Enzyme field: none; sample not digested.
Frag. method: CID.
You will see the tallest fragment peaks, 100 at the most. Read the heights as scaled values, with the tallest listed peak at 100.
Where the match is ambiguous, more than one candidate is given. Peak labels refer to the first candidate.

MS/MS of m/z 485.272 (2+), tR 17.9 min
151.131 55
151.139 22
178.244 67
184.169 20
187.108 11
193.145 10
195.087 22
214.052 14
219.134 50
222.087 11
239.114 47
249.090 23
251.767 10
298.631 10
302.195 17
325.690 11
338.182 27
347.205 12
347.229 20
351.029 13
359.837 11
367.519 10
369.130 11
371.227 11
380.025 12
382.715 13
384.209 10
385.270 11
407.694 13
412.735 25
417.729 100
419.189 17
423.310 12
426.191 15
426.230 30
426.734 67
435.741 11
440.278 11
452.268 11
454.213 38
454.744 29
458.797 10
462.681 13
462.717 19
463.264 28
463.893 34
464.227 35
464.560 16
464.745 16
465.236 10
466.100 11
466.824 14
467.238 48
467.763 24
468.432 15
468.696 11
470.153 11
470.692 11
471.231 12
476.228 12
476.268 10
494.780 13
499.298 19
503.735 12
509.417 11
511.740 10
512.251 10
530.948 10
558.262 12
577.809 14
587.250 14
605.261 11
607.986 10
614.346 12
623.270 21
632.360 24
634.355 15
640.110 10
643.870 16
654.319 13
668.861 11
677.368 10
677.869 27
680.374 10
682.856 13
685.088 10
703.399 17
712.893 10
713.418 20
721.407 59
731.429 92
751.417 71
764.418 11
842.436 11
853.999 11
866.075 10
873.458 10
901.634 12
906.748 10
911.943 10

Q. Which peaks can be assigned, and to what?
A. 219.134 = y2, 239.114 = b2, 338.182 = b3, 371.227 = y4-H2O, 417.729 = b8-H2O(2+), 426.230 = y8-NH3(2+), 426.734 = b8(2+), 476.268 = precursor-H2O(2+), 614.346 = y6-H2O, 632.360 = y6, 680.374 = b6, 713.418 = y7-H2O, 731.429 = y7, 751.417 = b7

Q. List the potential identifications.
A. THVKDVATV (confident)

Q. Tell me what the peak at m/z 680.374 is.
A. m/z 680.374 is identified as b6, representing the first 6 residues (THVKDV), charge 1+.

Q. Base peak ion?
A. Peak at m/z 417.729, assigned b8-H2O(2+): the first 8 residues (THVKDVAT), charge 2+ after loss of water.

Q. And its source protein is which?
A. Methionine adenosyltransferase 2 subunit beta (MAT2B, Q9NZL9), residues 222 to 230.